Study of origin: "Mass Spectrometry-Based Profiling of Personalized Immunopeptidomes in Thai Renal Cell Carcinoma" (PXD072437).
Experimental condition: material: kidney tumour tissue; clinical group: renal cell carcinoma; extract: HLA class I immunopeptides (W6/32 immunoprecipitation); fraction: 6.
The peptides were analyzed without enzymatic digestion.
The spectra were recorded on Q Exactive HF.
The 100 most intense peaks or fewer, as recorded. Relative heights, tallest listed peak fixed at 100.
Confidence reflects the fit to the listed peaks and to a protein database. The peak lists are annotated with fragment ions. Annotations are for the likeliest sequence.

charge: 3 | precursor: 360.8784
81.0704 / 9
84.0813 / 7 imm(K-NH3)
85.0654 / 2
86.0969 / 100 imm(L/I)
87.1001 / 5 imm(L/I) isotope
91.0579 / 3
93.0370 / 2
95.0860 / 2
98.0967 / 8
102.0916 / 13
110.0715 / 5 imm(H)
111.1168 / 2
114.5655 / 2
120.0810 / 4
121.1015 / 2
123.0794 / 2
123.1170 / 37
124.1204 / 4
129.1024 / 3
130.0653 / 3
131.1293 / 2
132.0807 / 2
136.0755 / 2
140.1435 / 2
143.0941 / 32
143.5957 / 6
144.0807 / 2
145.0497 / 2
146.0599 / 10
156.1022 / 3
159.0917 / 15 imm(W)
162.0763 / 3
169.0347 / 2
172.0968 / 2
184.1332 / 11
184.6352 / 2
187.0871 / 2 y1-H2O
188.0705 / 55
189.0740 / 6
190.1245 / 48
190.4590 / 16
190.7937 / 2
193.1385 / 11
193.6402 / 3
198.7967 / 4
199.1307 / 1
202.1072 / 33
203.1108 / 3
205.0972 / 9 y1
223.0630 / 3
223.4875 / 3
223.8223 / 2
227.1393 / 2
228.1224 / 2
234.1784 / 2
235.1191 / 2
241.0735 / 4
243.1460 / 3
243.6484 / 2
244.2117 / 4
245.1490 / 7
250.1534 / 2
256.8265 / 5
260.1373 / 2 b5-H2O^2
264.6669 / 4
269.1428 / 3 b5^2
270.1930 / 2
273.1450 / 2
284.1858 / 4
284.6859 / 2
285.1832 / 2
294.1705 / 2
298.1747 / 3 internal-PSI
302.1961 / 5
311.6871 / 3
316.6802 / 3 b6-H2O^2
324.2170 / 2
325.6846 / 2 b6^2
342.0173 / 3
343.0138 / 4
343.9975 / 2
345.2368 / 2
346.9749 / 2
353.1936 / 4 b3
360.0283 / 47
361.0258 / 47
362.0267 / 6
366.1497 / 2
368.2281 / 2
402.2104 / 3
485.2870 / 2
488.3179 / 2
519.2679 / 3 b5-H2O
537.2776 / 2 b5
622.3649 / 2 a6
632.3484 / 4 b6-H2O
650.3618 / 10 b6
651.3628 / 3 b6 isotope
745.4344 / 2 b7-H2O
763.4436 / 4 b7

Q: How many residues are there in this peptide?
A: 9 residues.

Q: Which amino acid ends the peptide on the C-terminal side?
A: Tryptophan (W)

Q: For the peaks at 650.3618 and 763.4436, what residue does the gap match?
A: A difference of 113.0818 is observed; it matches leucine or isoleucine (L/I), residue mass 113.0841.

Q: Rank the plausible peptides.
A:
#1 KSHPSIIIW [85%]
#2 KEHAAIILW [15%]

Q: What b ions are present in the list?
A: b3, b5, b6 and b7.

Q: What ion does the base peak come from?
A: m/z: 86.0969 | Ion: imm(L/I) | Description: the immonium ion of leucine or isoleucine